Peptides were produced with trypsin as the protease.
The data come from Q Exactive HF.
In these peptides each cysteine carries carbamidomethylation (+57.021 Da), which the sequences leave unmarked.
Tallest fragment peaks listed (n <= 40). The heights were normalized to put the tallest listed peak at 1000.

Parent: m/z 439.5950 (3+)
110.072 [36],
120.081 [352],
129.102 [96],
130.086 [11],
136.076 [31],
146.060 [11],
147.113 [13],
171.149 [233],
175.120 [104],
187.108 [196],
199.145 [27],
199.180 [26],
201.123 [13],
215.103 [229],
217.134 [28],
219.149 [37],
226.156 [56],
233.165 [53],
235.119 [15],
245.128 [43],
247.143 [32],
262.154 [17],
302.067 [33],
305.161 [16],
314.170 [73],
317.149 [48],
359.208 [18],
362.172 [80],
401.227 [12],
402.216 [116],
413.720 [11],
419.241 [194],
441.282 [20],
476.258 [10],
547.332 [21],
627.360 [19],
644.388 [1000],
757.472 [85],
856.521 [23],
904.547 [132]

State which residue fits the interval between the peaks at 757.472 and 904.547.
Spacing 147.075 -> phenylalanine (F), residue mass 147.068.

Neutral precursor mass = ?
1315.763 Da, obtained as 3 × (m/z − 1.00728).

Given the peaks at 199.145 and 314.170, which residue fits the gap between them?
Observed 115.025, residue mass 115.027, matched to aspartate (D).

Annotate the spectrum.
* 175.12 = y1
* 419.24 = y3
* 547.33 = y4
* 644.39 = y5
* 757.47 = y6
* 904.55 = y7
* 199.15 = b2
* 314.17 = b3
* 305.16 = y2-NH3
* 401.23 = y3-H2O
* 402.22 = y3-NH3
* 627.36 = y5-NH3
* 171.15 = a2
* 187.11 = int(VD-CO)
* 215.10 = int(VD)
* 217.13 = int(PF-CO)
* 219.15 = int(VF-CO)
* 226.16 = int(PK)
* 245.13 = int(PF)
* 247.14 = int(VF)
* 362.17 = int(DVF)
* 120.08 = F immonium

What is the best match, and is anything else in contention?
VVDVFIPKPFR
Match confidence: 99%
Lower-ranked matches: none